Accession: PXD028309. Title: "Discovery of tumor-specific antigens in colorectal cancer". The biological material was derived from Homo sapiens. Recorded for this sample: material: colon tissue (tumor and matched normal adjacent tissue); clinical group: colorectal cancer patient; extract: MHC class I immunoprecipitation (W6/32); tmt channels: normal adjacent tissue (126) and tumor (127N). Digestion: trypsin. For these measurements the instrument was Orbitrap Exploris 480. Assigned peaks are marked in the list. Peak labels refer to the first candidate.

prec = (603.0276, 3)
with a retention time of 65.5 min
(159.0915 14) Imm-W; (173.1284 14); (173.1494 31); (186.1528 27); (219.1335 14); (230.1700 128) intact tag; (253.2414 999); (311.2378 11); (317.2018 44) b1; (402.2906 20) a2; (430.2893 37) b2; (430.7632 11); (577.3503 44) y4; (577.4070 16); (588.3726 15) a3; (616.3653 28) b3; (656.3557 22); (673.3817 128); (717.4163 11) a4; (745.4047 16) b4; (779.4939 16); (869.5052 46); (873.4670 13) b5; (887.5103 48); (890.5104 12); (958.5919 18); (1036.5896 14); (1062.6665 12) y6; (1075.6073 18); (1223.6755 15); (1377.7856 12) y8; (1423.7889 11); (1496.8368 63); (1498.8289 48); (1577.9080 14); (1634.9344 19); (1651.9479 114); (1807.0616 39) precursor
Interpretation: [TMT6plex]-SLWEQK[TMT6plex]GGSK[TMT6plex]
Confidence in the match: 0.90
PTMs: a TMT 6/10/11-plex tag on the N-terminus, a TMT 6/10/11-plex tag on K6 and a TMT 6/10/11-plex tag on K10; Monoisotopic mass: 1806.0608 Da; Precursor error: +0.1 ppm; Matched intensity: 20%; Backbone bonds with an ion: 6 of 9; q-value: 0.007; Source protein: Lymphocyte-specific protein 1 (LSP1, P33241); Protein positions: 295-304; Measured neutral mass: 1806.061 Da; Stretches of unproven order: G7-K10